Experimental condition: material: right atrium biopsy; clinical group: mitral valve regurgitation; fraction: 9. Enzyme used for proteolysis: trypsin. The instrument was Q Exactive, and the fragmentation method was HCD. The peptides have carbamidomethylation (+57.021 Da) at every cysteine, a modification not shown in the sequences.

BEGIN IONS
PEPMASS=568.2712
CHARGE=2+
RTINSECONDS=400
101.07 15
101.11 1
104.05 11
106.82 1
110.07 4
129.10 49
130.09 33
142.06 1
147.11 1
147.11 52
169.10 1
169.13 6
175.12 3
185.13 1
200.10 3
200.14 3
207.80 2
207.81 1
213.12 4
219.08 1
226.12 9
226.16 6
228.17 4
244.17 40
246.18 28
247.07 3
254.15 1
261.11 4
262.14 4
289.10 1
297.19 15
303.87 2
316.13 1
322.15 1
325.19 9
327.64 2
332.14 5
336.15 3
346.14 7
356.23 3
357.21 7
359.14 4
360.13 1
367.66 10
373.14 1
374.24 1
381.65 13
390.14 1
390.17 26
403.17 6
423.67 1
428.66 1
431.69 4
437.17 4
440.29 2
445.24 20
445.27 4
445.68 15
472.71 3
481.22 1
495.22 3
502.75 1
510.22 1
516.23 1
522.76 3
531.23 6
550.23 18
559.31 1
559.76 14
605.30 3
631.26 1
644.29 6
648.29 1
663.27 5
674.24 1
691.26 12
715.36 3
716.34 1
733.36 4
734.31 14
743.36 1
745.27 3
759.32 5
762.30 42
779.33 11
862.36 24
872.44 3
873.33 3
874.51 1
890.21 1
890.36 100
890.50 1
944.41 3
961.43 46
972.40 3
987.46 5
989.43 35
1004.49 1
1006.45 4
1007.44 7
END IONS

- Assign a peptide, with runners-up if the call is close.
  MDRQCAQVK
P(correct): 0.99

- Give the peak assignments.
  * 101.07 = imm. Q
* 101.11 = imm. K
* 104.05 = imm. M
* 129.10 = y1-H2O
* 130.09 = y1-NH3
* 147.11 = y1
* 200.10 = internal AQ
* 219.08 = a2
* 228.17 = y2-H2O
* 246.18 = y2
* 247.07 = b2
* 289.10 = internal QC
* 346.14 = b5++
* 356.23 = y3-H2O
* 357.21 = y3-NH3
* 360.13 = internal QCA
* 373.14 = b6-NH3++
* 374.24 = y3
* 381.65 = b6++
* 403.17 = b3
* 437.17 = b7-NH3++
* 445.24 = y7++
* 445.27 = y4
* 445.68 = b7++
* 495.22 = b8++
* 502.75 = y8++
* 516.23 = internal RQCA
* 531.23 = b4
* 559.76 = precursor-NH3++
* 605.30 = y5
* 663.27 = a5
* 674.24 = b5-NH3
* 691.26 = b5
* 716.34 = y6-NH3
* 733.36 = y6
* 734.31 = a6
* 745.27 = b6-NH3
* 762.30 = b6
* 862.36 = a7
* 872.44 = y7-NH3
* 873.33 = b7-NH3
* 890.36 = b7
* 961.43 = a8
* 972.40 = b8-NH3
* 987.46 = y8-NH3
* 989.43 = b8
* 1004.49 = y8

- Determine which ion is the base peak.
  m/z 890.36 is labelled b7, which refers to the first 7 residues (MDRQCAQ), charge 1+.

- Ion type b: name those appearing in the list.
  b2, b3, b4, b5, b6, b7 and b8.

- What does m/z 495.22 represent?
  m/z 495.22 is assigned as b8++, that is, the first 8 residues (MDRQCAQV), charge 2+.